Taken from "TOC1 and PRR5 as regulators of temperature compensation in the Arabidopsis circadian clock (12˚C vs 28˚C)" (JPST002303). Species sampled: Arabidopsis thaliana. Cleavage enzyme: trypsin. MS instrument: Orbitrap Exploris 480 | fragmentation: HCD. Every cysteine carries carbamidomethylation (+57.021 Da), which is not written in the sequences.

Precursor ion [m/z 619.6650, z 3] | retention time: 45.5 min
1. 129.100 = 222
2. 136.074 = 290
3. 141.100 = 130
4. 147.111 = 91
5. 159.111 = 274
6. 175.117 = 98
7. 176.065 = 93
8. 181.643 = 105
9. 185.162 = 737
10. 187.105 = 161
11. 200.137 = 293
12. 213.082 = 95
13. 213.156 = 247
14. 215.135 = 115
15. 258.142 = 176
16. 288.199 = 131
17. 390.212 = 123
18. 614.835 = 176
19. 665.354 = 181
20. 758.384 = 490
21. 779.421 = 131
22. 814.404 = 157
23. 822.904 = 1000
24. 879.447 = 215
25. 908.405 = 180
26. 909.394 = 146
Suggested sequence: VLEGETGEIQQTIQRR
Confidence: probable, 90%
PTMs: none | Molecular formula: C77H133N25O28 | Monoisotopic mass: 1855.9752 Da | Precursor mass error: -1.1 ppm | Explained intensity: 54% | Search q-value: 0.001 | Precursor neutral mass: 1855.973 Da | Residues whose order the peaks leave open: G4-E5, G7-R15
Ions assigned:
y1	175.117
y10++	614.835
y11++	665.354
y13++	758.384
y14++	822.904
y15++	879.447
b2	213.156
a2	185.162
int TI	215.135